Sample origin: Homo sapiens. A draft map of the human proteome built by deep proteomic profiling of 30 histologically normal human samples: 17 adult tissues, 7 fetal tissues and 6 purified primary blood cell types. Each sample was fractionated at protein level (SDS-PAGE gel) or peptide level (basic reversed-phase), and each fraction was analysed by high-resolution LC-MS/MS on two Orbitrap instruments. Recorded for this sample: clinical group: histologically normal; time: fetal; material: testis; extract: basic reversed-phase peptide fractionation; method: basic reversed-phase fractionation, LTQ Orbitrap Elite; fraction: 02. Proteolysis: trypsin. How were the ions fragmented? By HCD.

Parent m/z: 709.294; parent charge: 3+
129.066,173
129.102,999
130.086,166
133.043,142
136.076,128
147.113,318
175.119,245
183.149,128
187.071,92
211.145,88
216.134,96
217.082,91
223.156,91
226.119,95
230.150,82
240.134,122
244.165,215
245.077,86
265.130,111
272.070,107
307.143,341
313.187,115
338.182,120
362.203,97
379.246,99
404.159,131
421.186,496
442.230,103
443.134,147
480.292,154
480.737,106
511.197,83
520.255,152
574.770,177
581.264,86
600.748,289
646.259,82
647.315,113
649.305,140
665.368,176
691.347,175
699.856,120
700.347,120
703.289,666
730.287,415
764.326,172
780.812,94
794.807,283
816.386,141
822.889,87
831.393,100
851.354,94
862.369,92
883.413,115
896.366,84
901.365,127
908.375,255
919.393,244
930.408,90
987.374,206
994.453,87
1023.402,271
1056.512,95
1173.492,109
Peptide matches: {"QC[Carbamidomethyl]NGIRDC[Carbamidomethyl]VDGSDEVNC[Carbamidomethyl]K": "almost certain, 99%"}
Theoretical neutral mass: 2124.8623 Da; Intensity explained: 57%; Protein match: Very low-density lipoprotein receptor (VLDLR, P98155); Protein positions: 296-313; Taxon: Homo sapiens; Neutral mass: 2124.860 Da
Fragment ions: 129.102 [y1-H2O+], 130.086 [y1-NH3+], 133.043 [imm(C(cam))], 147.113 [y1+], 217.082 [internal DE-CO], 245.077 [internal DE], 272.070 [b2-NH3+], 307.143 [y2+], 404.159 [y3-NH3+], 421.186 [y3+], 443.134 [b4-NH3+], 520.255 [y4+], 600.748 [b10-H2O++], 703.289 [parent-H2O+++], 730.287 [b13-H2O++], 764.326 [y6+], 794.807 [b14-H2O++], 851.354 [y7+], 862.369 [y15++], 901.365 [b16-H2O++], 908.375 [y8+], 919.393 [y16++], 987.374 [b8-NH3+], 1023.402 [y9+]